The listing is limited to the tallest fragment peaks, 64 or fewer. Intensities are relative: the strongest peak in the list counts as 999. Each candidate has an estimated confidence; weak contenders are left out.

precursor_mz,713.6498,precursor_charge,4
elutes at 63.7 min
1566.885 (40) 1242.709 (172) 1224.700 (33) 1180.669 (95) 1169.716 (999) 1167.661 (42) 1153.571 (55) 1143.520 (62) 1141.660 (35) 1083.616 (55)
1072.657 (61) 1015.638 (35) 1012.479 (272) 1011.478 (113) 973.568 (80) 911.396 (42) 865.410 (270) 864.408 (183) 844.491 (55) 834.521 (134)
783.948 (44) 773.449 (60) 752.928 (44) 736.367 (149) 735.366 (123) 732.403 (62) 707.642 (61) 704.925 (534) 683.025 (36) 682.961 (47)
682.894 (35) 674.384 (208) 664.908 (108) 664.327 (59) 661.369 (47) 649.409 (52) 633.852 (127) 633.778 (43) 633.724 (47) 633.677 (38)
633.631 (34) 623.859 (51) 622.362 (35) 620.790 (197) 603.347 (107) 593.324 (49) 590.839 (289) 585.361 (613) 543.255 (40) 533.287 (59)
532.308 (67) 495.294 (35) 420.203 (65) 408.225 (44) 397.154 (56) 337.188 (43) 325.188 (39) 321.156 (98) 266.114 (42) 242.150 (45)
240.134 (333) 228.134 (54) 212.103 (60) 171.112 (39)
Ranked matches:
  (cam)-AVTPPMPLLTPATPGGLPPAAAVAAAAATAK - 35%
Neutral mass: 2850.570 Da
Explained peaks: 228.134 is b2+; 408.225 is b4-H2O+; 532.308 is y6+; 590.839 is y14++; 603.347 is y7+; 674.384 is y8+; 752.928 is y18++; 773.449 is y9+; 844.491 is y10+; 1083.616 is y13+; 1180.669 is y14+

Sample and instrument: The material is from Homo sapiens. Sample conditions: strain: JVM2; material: nuclear protein extract; genotype: BioID2 only (control); treatment: doxycycline 0.1 ug/mL and biotin 50 uM; time: 24 h; extract: streptavidin pull-down of biotinylated proteins. Proteins were cut into peptides with trypsin. Instrument: Orbitrap Fusion Lumos, HCD.